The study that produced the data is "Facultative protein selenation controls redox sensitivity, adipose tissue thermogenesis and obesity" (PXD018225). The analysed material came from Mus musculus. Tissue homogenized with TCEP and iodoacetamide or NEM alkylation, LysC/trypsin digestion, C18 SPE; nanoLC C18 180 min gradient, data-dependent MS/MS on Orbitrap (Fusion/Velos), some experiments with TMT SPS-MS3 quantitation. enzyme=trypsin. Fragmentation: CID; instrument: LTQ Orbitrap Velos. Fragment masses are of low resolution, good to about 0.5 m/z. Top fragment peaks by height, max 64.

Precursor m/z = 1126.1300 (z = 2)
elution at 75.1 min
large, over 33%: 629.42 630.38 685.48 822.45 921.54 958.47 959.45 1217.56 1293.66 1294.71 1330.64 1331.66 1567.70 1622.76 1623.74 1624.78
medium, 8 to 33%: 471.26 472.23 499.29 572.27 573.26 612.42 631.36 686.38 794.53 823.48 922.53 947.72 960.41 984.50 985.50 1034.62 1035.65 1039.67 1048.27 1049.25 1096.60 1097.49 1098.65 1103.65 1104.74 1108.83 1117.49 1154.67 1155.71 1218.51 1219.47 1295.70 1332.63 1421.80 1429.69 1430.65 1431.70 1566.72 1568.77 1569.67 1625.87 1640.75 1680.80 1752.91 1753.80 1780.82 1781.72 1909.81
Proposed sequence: [+229.1629]-IQTLHVLSGDMSQLPAGVR 0.99
Mods: a TMT 6/10/11-plex tag on the N-terminus
Elemental formula: C95[13C]4H168N27[15N]O29S
Calculated mass: 2250.2357 Da
Mass error: +4.3 ppm
Explained intensity: 46%
Backbone bonds with an ion: 9 of 18
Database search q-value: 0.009
Protein match: Phosphoenolpyruvate carboxykinase [GTP], mitochondrial (Pck2, Q8BH04)
Protein positions: 27-45
Organism: Mus musculus
Precursor neutral mass: 2250.245 Da
Cleavage: one end was not made by the enzyme
Identified fragments:
y5 499.29
y6 612.42
y9 958.47
y12 1217.56
y13 1330.64
y14 1429.69
y15 1566.72
y17 1780.82
b2 471.26
b3 572.27
b4 685.48
b5 822.45
b6 921.54
b7 1034.62
b10 1293.66
b14 1752.91
b8-H2O 1103.65
b8-NH3 1104.74
b13-NH3 1622.76
a5 794.53
b4+i 686.38
b5+i 823.48
b6+i 922.53
y9+i 959.45
y12+i 1218.51
b10+i 1294.71
y17+i 1781.72